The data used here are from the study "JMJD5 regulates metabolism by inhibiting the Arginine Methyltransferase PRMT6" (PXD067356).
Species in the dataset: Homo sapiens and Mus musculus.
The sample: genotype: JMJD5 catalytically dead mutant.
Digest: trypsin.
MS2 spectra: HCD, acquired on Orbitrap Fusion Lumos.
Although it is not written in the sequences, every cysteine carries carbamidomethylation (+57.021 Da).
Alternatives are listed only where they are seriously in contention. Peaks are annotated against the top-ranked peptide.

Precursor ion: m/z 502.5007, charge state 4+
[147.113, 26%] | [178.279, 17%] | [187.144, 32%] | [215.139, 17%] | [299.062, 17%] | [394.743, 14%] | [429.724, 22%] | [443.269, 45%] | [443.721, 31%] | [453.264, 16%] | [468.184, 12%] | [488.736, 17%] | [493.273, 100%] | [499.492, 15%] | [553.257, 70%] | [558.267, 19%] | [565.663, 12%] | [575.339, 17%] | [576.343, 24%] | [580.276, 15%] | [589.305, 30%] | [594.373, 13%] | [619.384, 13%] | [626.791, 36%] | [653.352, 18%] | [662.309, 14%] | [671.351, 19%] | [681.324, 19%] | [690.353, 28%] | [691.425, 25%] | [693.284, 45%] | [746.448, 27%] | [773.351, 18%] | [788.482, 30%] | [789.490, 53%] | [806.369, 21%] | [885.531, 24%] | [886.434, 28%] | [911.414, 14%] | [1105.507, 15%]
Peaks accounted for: 147.113 is y(1) +K | 580.276 is y(6) | 681.324 is y(7) +T | 911.414 is y(9) +TE | 773.351 is b(7) | 886.434 is b(8) +I | 443.721 is b(8)^2
Likeliest peptide: MRHGFSGIPITETGTMGSK - 0.90
Calculated mass: 2005.9714 Da | Bond coverage: 6 of 18 | Precursor neutral mass: 2005.974 Da | Residues whose order the peaks leave open: M1-G7, P9-I10, T11-E12, G14-S18